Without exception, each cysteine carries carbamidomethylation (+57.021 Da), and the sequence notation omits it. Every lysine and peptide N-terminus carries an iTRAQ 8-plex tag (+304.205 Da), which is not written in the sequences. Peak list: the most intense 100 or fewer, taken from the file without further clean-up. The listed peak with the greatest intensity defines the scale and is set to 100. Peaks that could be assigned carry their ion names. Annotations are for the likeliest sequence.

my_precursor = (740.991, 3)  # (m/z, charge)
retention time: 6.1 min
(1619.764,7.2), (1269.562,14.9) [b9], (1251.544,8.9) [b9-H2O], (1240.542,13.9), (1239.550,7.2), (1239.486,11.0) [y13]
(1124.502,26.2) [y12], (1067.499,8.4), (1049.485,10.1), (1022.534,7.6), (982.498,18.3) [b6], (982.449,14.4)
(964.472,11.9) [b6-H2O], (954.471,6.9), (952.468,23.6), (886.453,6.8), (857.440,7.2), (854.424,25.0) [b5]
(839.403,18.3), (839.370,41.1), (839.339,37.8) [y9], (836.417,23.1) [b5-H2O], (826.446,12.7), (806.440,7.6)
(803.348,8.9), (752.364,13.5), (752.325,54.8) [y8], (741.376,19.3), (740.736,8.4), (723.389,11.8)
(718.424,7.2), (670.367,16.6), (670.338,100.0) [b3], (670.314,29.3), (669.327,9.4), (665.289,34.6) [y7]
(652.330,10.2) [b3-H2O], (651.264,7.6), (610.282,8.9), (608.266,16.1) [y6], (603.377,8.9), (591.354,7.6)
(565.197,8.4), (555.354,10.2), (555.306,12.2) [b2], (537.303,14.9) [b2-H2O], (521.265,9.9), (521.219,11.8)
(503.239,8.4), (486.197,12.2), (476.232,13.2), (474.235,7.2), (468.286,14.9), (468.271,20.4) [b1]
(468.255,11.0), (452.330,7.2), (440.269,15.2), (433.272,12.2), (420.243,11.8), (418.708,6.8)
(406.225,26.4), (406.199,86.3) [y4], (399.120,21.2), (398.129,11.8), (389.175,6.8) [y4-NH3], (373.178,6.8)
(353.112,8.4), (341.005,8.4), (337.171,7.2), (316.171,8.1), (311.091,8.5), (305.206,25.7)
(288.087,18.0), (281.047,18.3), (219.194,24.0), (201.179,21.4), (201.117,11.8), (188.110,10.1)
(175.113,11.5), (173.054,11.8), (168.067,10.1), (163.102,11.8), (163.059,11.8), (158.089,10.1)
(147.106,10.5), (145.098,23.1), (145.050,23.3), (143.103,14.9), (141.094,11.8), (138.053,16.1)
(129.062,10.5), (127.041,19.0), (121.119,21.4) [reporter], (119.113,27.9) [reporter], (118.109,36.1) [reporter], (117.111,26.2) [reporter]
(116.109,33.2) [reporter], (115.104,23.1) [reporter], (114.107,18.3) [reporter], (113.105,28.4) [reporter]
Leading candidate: YSDPSQN(deam)GDLSSGSN(deam)SGSR (confidence 95%)
Modified residues: deamidation on N7 and deamidation on N15; Calculated monoisotopic mass: 2219.9721 Da; Share of listed intensity explained: 44%; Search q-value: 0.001; Measured neutral mass: 2219.951 Da

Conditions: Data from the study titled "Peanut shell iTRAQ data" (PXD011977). Taxonomy: Arachis hypogaea. The protease here was trypsin. Spectra from TripleTOF 5600.